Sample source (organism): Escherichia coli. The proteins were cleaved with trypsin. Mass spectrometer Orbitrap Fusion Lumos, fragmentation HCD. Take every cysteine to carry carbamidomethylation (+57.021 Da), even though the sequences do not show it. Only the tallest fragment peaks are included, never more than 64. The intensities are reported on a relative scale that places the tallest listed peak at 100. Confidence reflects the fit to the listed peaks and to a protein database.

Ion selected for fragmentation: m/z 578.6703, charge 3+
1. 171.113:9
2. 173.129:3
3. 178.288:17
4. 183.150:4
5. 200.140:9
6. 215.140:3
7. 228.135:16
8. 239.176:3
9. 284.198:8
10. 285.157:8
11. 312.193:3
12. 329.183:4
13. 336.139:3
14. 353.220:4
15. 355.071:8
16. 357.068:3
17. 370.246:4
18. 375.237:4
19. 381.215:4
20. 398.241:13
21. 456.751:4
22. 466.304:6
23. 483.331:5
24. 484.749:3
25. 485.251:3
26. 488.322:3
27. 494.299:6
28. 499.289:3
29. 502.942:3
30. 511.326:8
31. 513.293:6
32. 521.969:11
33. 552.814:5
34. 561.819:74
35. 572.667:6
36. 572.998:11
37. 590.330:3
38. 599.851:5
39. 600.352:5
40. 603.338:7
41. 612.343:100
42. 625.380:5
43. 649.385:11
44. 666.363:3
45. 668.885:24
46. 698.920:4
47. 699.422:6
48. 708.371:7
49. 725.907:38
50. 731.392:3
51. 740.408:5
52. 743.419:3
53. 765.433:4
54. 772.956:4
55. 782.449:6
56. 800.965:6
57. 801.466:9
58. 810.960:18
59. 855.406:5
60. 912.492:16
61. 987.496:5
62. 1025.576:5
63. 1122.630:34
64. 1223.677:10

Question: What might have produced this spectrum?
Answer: LGLNITPLTADHISLR (almost certain, 99%)

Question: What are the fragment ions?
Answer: b2 = 171.113 | int. LN-CO = 200.140 | int. IT = 215.140 | int. LN = 228.135 | b3 = 284.198 | int. GLN = 285.157 | int. ITP = 312.193 | int. NIT = 329.183 | a4 = 370.246 | y3 = 375.237 | b4-NH3 = 381.215 | b4 = 398.241 | y8++ = 456.751 | a5 = 483.331 | y4 = 488.322 | b5-NH3 = 494.299 | b5 = 511.326 | y9++ = 513.293 | y14+++ = 521.969 | y10-H2O++ = 552.814 | y10++ = 561.819 | prec-H2O+++ = 572.667 | prec-NH3+++ = 572.998 | y11-H2O++ = 603.338 | y11++ = 612.343 | y5 = 625.380 | y12++ = 668.885 | y13++ = 725.907 | y6 = 740.408 | y14++ = 782.449 | y15++ = 810.960 | y8 = 912.492 | y9 = 1025.576 | y10 = 1122.630 | y11 = 1223.677